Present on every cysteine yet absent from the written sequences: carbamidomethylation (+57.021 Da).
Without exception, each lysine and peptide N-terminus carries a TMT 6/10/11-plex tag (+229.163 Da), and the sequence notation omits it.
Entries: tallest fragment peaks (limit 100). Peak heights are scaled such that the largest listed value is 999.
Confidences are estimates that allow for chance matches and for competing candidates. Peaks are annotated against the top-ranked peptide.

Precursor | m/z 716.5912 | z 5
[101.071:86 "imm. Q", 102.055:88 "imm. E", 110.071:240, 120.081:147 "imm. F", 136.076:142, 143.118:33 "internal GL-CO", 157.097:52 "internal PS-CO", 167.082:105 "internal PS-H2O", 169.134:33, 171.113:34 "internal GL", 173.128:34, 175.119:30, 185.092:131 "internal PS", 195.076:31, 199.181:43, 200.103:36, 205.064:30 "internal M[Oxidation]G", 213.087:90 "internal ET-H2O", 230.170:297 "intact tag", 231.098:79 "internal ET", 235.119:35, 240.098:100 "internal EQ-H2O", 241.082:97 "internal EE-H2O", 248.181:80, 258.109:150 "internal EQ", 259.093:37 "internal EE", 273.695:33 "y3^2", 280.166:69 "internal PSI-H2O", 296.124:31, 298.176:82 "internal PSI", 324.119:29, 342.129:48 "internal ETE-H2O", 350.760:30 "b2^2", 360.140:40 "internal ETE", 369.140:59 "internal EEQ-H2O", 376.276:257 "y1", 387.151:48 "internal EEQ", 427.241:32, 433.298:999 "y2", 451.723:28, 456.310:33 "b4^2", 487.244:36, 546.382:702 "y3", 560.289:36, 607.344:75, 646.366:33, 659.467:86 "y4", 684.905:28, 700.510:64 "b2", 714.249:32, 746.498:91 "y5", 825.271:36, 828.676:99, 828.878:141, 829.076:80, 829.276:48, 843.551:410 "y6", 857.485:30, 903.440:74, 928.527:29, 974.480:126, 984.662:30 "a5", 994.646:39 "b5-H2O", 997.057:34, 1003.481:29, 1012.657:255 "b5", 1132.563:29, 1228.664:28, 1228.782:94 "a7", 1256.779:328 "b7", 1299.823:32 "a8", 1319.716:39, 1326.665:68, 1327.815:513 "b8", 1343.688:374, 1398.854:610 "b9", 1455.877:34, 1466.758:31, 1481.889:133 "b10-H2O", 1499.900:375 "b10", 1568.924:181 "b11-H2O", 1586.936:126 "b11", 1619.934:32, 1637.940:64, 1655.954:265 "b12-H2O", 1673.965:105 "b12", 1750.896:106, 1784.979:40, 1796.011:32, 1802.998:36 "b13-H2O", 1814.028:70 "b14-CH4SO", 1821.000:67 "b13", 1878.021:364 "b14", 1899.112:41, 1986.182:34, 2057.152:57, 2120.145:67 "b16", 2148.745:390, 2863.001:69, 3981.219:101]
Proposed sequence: LKPNTPFAATSSM[Oxidation]GLETEEQEPSIIGK, confident, 99%
Chemical formula: C149[13C]12H263N34[15N]3O51S; Monoisotopic mass: 3577.9158 Da; Error: +1.1 ppm; Matched intensity: 71%; From protein: Protein-glutamine gamma-glutamyltransferase E (TGM3, Q08188); Protein positions: 460-486; Neutral mass: 3577.920 Da; Stretches of unproven order: L1-K2, P3-N4, P6-F7, L15-E16, T17-E21

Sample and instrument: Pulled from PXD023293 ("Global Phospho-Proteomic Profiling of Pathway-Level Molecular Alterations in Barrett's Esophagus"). The sample is from Homo sapiens. Conditions of this sample: material: esophageal biopsy; multiplexed: Barrett's esophagus, paired adjacent normal and non-Barrett's control biopsies. Proteins were subjected to digestion with trypsin. Which instrument? Q Exactive HF-X. Multiply charged fragments may be listed at their singly charged m/z, since the data were charge-deconvoluted.